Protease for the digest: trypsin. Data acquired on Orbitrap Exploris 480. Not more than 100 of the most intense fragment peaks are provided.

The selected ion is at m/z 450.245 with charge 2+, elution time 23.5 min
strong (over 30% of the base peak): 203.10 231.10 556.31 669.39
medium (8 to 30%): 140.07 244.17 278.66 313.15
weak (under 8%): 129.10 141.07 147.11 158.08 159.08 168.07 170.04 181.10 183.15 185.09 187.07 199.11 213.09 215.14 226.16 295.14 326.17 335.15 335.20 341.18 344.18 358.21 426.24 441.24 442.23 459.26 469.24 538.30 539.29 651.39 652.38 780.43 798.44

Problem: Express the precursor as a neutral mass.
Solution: It comes to 898.475 Da, via (m/z − 1.00728) × 2.

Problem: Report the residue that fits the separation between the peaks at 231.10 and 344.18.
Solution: The separation is 113.08, consistent with leucine or isoleucine (L/I) at residue mass 113.08.

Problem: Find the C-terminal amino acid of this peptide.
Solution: Lysine (K).

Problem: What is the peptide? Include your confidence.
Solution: TELPTNPK (prob. 99%)

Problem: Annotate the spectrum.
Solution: 556.31: y5, 231.10: b2, 203.10: a2, 669.39: y6, 278.66: y5++, 244.17: y2, 313.15: internal PTN, 358.21: y3, 459.26: y4, 295.14: internal PTN-H2O, 426.24: internal LPTN, 335.20: y6++, 538.30: y5-H2O, 798.44: y7, 213.09: b2-H2O, 344.18: b3, 341.18: y3-NH3, 147.11: y1, 539.29: y5-NH3, 651.39: y6-H2O, 129.10: y1-H2O, 780.43: y7-H2O, 226.16: y2-H2O, 326.17: b3-H2O, 442.23: y4-NH3, 181.10: internal PT-H2O, 199.11: internal PT